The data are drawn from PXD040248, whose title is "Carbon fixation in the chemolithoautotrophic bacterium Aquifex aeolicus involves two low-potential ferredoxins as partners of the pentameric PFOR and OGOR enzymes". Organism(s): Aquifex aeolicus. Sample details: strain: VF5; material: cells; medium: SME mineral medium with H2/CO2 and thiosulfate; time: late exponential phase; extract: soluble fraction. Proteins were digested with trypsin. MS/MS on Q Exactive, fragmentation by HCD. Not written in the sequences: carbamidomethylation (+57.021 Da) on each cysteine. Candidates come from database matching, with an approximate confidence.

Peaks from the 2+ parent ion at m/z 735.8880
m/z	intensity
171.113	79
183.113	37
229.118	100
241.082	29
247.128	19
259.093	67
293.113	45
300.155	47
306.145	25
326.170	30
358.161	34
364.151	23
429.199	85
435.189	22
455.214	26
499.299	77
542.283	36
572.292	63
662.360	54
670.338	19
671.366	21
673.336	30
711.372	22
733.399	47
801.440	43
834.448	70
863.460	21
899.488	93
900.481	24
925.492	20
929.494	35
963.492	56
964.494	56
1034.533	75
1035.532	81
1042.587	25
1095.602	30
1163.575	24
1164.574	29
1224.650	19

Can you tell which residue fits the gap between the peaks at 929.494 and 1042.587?
Gap 113.093: leucine or isoleucine (L/I), residue mass 113.084.

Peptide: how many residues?
Residues: 13.

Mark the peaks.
{"247.128": "y2", "572.292": "y5", "673.336": "y6", "801.440": "y7", "929.494": "y8", "1042.587": "y9", "171.113": "b2", "300.155": "b3", "429.199": "b4", "542.283": "b5", "670.338": "b6", "899.488": "b8", "1095.602": "b10", "1224.650": "b11", "229.118": "y2-H2O", "358.161": "y3-H2O", "241.082": "internal EE-H2O", "259.093": "internal EE", "326.170": "internal PVE", "455.214": "internal PVEE"}

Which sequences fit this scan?
AVEEIQKTPVEEV
ID confidence: almost certain, 99%
Probable second peptide in the scan: AAYEAETAYPNIR [z=2] - b3 306.145, b4 435.189, y4 499.299, y5 662.360, y6 733.399, y7 834.448, y8 963.492, y9 1034.533, y10 1163.575